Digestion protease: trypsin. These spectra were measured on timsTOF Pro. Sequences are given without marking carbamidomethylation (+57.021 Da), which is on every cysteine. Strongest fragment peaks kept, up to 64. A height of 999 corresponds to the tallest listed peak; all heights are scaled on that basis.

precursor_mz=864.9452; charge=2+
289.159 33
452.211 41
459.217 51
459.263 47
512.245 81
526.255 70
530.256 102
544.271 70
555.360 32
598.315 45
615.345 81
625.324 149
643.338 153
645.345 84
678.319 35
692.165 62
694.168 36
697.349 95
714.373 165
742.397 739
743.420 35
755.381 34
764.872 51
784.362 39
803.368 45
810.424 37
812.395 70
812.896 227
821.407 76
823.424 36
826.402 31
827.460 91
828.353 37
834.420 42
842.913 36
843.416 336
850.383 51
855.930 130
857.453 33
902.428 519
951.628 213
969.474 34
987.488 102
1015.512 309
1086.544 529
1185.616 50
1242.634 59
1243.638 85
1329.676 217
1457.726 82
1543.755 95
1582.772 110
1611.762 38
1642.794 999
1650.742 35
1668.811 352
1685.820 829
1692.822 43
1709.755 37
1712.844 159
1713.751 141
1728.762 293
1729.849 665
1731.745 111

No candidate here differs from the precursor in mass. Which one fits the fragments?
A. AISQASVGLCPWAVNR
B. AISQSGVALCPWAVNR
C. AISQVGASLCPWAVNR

Choose B, AISQSGVALCPWAVNR. Matched b and y ions stand at 11 for A, 16 for B and 11 for C.

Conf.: secure
Ion assignments: y2 289.159 | y4 459.263 | y5 645.345 | y6 742.397 | y7 902.428 | y8 1015.512 | y9 1086.544 | y10 1185.616 | y11 1242.634 | y12 1329.676 | y13 1457.726 | b6 544.271 | b7 643.338 | b8 714.373 | b9 827.460 | b10 987.488 | b6-H2O 526.255 | b7-H2O 625.324 | b8-NH3 697.349 | b10-H2O 969.474 | a7 615.345 | precursor-H2O 2+ 855.930 | y11 isotope 1243.638